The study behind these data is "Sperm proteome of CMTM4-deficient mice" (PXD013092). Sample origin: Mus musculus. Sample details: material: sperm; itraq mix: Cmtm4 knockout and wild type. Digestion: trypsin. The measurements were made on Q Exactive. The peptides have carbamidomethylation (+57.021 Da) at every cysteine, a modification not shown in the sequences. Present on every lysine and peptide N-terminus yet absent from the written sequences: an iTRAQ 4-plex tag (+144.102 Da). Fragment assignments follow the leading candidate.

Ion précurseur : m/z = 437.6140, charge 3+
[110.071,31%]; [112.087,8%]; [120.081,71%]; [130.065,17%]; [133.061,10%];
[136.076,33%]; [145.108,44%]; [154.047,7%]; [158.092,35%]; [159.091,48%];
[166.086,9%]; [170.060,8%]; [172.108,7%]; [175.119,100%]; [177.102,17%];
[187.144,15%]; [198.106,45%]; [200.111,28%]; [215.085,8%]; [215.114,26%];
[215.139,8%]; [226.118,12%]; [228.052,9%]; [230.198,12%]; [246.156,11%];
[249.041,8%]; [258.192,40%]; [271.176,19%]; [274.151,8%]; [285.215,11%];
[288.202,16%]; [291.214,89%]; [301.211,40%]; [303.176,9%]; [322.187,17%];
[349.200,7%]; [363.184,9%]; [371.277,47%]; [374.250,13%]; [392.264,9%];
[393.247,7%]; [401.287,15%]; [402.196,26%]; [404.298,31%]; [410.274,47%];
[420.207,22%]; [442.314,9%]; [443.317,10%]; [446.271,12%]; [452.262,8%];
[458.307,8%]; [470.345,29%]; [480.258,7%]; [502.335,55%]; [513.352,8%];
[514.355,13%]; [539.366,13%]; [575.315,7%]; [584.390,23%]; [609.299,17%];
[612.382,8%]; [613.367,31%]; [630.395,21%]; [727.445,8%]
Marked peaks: immonium R-NH3 = 112.09, whole tag = 145.11, y1-NH3 = 158.09, y1 = 175.12, a1 = 230.20, b1 = 258.19, y2-NH3 = 271.18, y2 = 288.20, b2 = 371.28, y3 = 401.29, b3 = 470.35, y4 = 502.34, b4 = 584.39, y5-H2O = 612.38, y5-NH3 = 613.37, y5 = 630.40, y6 = 727.45
Candidate: IIVNPQTILR
Probability: 0.99
Molecular formula: C57[13C]3H107N16[15N]O15; Precursor mass error: -0.1 ppm; Bonds covered: 9 of 9; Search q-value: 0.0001; Source protein: Large ribosomal subunit protein bL21m (Mrpl21, Q9D1N9); Protein positions: 189-198; Protein's organism: Mus musculus; Order not shown by the fragments: none